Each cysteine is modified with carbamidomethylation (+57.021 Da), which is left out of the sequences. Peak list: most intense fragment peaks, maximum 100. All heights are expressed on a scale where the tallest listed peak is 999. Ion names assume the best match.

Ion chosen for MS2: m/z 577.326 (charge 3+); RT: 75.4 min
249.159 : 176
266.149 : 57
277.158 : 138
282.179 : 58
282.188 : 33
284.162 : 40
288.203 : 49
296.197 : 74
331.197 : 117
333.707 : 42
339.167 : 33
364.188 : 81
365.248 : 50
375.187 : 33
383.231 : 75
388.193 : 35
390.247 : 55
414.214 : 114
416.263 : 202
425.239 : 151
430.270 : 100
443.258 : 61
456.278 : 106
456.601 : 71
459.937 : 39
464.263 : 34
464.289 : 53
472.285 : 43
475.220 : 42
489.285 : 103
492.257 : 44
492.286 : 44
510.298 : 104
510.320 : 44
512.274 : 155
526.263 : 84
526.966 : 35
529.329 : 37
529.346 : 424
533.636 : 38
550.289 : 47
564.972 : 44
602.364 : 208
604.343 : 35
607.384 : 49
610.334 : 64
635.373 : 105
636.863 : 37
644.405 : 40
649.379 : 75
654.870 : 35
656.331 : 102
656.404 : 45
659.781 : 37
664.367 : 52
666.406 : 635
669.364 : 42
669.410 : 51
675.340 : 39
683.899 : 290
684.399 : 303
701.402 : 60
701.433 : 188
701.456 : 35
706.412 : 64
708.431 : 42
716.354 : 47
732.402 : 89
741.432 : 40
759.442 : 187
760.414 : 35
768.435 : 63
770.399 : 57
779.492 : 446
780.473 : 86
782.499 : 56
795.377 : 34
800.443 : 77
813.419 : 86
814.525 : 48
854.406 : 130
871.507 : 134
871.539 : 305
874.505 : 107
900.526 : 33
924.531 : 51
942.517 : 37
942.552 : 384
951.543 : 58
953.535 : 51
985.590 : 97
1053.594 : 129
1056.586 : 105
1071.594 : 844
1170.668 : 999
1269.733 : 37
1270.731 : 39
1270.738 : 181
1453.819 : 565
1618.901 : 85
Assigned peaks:
288.20 y2
416.26 y3
529.35 y4
666.41 y5
333.71 y5^2
779.49 y6
390.25 y6^2
942.55 y7
1071.59 y8
1170.67 y9
1269.73 y10
635.37 y10^2
683.90 y11^2
1453.82 y12
277.16 b2
364.19 b3
649.38 y5-NH3
1053.59 y8-H2O
249.16 a2
266.15 int. SPV-H2O
284.16 int. SPV
296.20 int. PVV
383.23 int. SPVV
414.21 int. YLH
425.24 int. PVVE
684.40 y11^2 isotope
1270.73 y10 isotope
Peptide call: IYSPVVEYLHLQIR
Conf.: 0.99
Calculated monoisotopic mass: 1728.9563 Da | Share of listed intensity explained: 56% | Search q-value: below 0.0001 | Precursor neutral mass: 1728.956 Da

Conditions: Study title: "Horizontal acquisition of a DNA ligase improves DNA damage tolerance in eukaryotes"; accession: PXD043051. Organism of origin: Adineta vaga. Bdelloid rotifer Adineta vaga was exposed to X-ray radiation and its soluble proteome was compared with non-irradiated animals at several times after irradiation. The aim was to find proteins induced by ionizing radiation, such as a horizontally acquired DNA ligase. Experimental condition: material: whole animal soluble protein extract. The enzyme used for digestion was trypsin. Instrument: timsTOF Pro.